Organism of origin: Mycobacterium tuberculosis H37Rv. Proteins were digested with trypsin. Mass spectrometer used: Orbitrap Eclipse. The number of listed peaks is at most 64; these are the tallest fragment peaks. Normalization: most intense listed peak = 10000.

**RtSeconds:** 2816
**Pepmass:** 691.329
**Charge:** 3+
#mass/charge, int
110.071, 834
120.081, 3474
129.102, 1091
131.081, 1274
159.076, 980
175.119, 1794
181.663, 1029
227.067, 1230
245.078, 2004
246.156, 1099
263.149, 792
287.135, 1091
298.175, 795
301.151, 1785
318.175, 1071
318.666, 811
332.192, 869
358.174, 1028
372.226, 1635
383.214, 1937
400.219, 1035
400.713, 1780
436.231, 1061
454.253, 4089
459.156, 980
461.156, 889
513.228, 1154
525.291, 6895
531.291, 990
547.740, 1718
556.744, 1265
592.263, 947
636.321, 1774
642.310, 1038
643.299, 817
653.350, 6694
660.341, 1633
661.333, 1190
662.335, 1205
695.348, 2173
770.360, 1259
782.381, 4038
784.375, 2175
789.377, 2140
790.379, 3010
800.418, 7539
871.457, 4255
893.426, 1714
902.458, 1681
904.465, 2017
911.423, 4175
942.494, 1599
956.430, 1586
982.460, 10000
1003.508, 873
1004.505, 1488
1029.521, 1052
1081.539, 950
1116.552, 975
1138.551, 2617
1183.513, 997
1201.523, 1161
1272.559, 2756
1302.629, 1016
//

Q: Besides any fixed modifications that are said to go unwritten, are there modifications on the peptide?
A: Nope.

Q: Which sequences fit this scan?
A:
* SAQAFHQGESSAAFQAAHAR, 0.99

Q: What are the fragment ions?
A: {"800.418": "y7", "525.291": "y5", "653.350": "y6", "871.457": "y8", "454.253": "y4", "120.081": "imm F", "1272.559": "b13", "784.375": "y15++", "383.214": "y3", "175.119": "y1", "400.713": "y7++", "636.321": "y6-NH3", "893.426": "y17++", "942.494": "y9", "956.430": "b9", "131.081": "a2", "556.744": "b11-H2O++", "770.360": "b7", "1201.523": "b12", "513.228": "b10-H2O++", "246.156": "y2", "287.135": "b3", "436.231": "y8++", "1029.521": "y10", "358.174": "b4", "1302.629": "y13", "1183.513": "b12-H2O", "159.076": "b2", "1116.552": "y11", "592.263": "b12-H2O++", "110.071": "imm H", "643.299": "y13-NH3++", "318.666": "y6-NH3++", "263.149": "y5++"}

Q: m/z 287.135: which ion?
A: m/z 287.135 is identified as b3, representing the first 3 residues (SAQ), charge 1+.